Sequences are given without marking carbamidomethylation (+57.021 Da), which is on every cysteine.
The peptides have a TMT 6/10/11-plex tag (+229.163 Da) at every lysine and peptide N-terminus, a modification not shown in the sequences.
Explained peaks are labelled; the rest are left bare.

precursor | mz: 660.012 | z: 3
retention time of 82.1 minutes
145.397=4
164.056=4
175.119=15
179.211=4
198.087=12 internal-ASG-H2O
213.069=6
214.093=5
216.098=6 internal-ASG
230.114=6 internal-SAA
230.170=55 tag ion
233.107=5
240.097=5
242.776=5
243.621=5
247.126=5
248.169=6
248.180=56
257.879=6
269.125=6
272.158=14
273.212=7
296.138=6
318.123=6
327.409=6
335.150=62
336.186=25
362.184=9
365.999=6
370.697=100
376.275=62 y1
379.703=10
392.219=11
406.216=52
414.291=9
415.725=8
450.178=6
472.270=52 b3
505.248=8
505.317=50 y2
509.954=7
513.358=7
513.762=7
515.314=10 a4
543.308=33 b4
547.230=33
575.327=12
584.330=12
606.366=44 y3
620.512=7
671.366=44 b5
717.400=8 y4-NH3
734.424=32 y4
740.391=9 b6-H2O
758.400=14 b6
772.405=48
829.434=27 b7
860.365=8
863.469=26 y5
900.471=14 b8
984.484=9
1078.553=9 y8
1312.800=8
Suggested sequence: GGQAQSAASGAEQTEK (99%)
Molecular formula: C75[13C]8H138N22[15N]2O31
Calculated mass: 1977.0169 Da
Bonds covered: 11 of 15
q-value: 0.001
Taxon: Homo sapiens

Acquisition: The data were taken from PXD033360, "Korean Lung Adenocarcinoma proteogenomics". This one is from Homo sapiens. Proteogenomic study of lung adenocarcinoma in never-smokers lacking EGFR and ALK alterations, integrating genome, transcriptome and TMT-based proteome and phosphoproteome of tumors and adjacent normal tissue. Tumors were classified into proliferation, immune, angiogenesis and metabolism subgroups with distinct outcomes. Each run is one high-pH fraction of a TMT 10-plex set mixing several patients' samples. Sample details: material: lung tissue; clinical group: never-smoker lung adenocarcinoma without EGFR or ALK alteration; extract: tryptic peptides, high-pH reversed-phase fraction, global proteome; fraction: 10. Digest: trypsin. Acquired on Q Exactive with HCD.